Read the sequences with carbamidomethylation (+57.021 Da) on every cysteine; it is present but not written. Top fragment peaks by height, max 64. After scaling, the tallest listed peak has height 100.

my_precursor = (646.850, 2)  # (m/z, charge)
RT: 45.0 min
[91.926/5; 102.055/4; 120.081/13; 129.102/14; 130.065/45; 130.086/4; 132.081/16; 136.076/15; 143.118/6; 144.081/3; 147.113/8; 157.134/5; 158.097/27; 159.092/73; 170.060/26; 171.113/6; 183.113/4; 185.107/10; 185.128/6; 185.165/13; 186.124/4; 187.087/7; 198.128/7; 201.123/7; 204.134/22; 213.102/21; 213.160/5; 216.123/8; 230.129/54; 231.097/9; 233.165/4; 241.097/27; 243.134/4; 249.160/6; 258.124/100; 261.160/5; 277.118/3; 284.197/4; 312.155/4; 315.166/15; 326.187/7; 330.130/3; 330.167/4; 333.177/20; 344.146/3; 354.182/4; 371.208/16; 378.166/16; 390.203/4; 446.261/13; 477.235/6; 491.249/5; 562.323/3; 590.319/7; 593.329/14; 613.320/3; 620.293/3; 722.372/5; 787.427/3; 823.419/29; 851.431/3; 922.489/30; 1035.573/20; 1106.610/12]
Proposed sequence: WAIVTEFIEGK
Certainty: 0.99
Mods: none
Chemical formula: C62H93N13O17
Explained intensity: 68%
Bonds covered: 10 of 10
Protein: Aminoglycoside phosphotransferase (Cthe_0424, A3DCI3)
Residues: 65-75
Taxon: Acetivibrio thermocellus
Observed mass: 1291.685 Da
Residues whose order the peaks leave open: none
Fragment ions:
  147.113 y1 +K
  204.134 y2 +G
  333.177 y3 +E
  446.261 y4 +I
  593.329 y5 +F
  722.372 y6 +E
  823.419 y7 +T
  922.489 y8 +V
  1035.573 y9 +I
  1106.610 y10 +A
  258.124 b2 +WA
  371.208 b3 +I
  129.102 y1-H2O
  130.086 y1-NH3
  186.124 y2-H2O
  315.166 y3-H2O
  230.129 a2
  157.134 AI-CO internal
  183.113 VT-H2O internal
  185.128 AI internal
  185.165 IV-CO internal
  201.123 VT internal
  213.160 IV internal
  231.097 TE internal
  233.165 FI-CO internal
  243.134 IE internal
  261.160 FI internal
  277.118 EF internal
  284.197 AIV internal
  312.155 VTE-H2O internal
  330.167 VTE internal
  378.166 TEF internal
  390.203 EFI internal
  477.235 VTEF internal
  491.249 TEFI internal
  102.055 immonium E
  120.081 immonium F
  159.092 immonium W

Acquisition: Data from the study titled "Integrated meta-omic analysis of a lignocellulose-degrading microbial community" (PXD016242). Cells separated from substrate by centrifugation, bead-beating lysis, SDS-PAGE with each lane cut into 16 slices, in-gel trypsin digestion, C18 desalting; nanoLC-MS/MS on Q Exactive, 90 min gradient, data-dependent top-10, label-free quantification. The protein sample was treated with trypsin for digestion. Instrument used: Q Exactive. Fragmentation used: HCD.